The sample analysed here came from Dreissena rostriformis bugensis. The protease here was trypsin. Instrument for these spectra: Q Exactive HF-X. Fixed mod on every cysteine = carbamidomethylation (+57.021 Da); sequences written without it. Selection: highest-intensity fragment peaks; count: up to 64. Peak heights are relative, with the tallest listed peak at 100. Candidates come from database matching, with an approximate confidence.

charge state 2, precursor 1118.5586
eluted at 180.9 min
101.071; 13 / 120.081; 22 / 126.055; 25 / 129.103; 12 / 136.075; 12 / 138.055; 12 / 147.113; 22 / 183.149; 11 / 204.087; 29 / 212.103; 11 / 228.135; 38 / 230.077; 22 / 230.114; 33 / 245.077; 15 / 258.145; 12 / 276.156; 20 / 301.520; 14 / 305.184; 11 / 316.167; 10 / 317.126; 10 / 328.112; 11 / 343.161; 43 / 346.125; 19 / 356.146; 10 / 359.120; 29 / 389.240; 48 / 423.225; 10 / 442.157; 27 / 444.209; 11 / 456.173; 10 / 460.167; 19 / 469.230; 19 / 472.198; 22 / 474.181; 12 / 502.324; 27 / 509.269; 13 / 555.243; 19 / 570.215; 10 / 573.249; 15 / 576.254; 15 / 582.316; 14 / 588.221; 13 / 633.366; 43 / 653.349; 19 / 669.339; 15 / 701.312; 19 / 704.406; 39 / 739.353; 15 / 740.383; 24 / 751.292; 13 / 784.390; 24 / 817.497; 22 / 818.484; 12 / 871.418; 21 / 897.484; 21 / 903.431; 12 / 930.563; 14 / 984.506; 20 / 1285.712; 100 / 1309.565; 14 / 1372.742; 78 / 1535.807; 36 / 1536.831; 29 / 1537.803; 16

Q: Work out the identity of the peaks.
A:
  101.071 immonium Q
  129.103 y1-H2O
  136.075 immonium Y
  147.113 y1
  212.103 internal TQ-H2O
  228.135 b2
  230.077 internal ND
  230.114 internal TQ
  245.077 internal DE
  258.145 y2-H2O
  276.156 y2
  316.167 internal LAM
  328.112 internal DET-H2O
  343.161 b3
  346.125 internal DET
  356.146 internal PEE
  359.120 internal NDE
  389.240 y3
  460.167 internal NDET
  469.230 internal PEEL
  474.181 internal DETQ
  502.324 y4
  555.243 b5-H2O
  573.249 b5
  582.316 internal PEELL
  633.366 y5
  653.349 internal PEELLA
  701.312 b6
  704.406 y6
  930.563 y8
  1285.712 y11
  1372.742 y12
  1535.807 y13

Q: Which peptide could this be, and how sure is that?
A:
* INDETQYSPEELLAMILEK (0.99)